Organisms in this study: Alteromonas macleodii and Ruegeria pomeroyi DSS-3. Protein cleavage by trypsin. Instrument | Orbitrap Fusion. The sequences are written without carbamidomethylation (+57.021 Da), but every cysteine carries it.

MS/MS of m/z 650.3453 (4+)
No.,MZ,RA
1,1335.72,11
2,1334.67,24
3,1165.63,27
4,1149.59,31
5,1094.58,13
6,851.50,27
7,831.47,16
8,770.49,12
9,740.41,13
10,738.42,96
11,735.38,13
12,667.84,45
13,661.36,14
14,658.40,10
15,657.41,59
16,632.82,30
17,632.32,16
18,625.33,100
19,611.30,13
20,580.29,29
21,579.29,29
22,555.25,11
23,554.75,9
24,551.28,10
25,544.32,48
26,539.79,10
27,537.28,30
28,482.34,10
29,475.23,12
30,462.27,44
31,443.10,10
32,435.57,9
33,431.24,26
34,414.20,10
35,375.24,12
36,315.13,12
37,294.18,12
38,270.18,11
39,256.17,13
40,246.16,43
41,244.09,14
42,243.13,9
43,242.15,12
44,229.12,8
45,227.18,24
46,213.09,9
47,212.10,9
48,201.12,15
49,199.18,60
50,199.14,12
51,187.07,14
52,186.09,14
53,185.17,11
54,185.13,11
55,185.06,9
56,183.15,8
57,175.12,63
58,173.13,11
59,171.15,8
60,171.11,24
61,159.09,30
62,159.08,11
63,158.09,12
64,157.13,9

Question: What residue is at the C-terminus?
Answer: R, arginine.

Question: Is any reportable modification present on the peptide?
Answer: None to report.

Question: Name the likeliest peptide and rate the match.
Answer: LIANTHGEELANAVADQLIYSSIR 0.99

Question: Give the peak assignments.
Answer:
ion	m/z
internal IA-CO	157.13
y1-NH3	158.09
internal GE-CO	159.08
internal AV	171.11
internal SI-CO	173.13
y1	175.12
internal IA	185.13
internal AN	186.09
internal GE	187.07
a2	199.18
internal SI	201.12
b2	227.18
internal QL	242.15
internal EL	243.13
internal DQ	244.09
internal ADQ	315.13
y3	375.24
internal VADQ	414.20
y4	462.27
b10²⁺	539.79
y5	625.33
b12²⁺	632.32
b13²⁺	667.84
y6	738.42
y7	851.50
y9	1094.58
b11	1149.59
y10	1165.63
b13	1334.67
y12	1335.72

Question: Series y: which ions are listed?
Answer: y1, y3, y4, y5, y6, y7, y9, y10 and y12.

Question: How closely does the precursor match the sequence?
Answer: Theory gives m/z 650.3435; the error is then +2.8 ppm.

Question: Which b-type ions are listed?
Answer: b2, b10, b11, b12 and b13.